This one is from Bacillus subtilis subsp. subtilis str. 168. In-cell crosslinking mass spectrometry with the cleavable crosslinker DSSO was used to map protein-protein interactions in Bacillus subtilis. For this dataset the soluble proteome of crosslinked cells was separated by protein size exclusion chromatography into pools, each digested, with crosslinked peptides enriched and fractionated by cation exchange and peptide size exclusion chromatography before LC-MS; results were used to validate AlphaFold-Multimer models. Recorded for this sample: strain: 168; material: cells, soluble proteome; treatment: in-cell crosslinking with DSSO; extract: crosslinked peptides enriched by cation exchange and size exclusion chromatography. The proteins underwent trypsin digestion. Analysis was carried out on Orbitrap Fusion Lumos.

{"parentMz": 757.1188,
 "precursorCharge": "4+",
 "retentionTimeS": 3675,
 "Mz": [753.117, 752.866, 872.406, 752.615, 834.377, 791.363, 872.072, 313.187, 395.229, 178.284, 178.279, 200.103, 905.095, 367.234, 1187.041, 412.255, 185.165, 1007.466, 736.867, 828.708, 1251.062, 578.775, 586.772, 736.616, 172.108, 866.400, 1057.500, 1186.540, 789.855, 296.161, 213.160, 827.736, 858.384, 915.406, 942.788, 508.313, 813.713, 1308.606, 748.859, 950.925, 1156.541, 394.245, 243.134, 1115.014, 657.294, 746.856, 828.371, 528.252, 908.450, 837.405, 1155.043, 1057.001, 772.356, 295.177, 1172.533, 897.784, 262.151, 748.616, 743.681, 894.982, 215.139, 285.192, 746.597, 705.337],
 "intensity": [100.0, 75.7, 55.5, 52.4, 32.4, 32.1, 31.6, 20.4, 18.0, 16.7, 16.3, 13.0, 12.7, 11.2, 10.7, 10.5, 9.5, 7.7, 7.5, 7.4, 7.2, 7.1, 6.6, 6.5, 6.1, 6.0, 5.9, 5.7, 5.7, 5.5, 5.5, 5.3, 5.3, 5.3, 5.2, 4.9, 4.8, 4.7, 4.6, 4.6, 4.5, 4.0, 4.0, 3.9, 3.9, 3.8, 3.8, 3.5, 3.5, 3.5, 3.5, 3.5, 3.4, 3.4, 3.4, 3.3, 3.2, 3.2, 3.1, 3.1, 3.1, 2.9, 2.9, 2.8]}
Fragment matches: 262.151 = y2+; 528.252 = y4+; 657.294 = y5+; 1156.541 = y10+; 578.775 = y10++; 789.855 = y14++; 858.384 = y15++; 915.406 = y16++; 950.925 = y17++; 1007.466 = y18++; 1057.001 = y19++; 772.356 = y21+++; 1186.540 = y22++; 791.363 = y22+++; 1251.062 = y23++; 834.377 = y23+++; 872.072 = y24+++; 905.095 = y25+++; 942.788 = y26+++; 200.103 = b2+; 313.187 = b3+; 412.255 = b4+; 295.177 = b3-H2O+; 296.161 = b3-NH3+; 394.245 = b4-H2O+; 395.229 = b4-NH3+; 508.313 = b5-NH3+; 172.108 = a2+; 285.192 = a3+; 752.615 = p-H2O++++; 752.866 = p-NH3++++; 185.165 = int. LV-CO; 213.160 = int. LV; 215.139 = int. LT; 243.134 = int. IE; 753.117 = p-NH3++++ 13C; 872.406 = y24+++ 13C; 1057.500 = y19++ 13C; 1187.041 = y22++ 13C
Assignment: QALVIEGSDVLANHFGM(+15.99)APGMLTEHESR (prob. 70%); QALVIEGSDVLANHFGMAPGM(+15.99)LTEHESR (prob. 30%)
These differ only in where the modification sits.
Protein match: Putative competence-damage inducible protein (cinA, P46323) | Position in protein: 121-148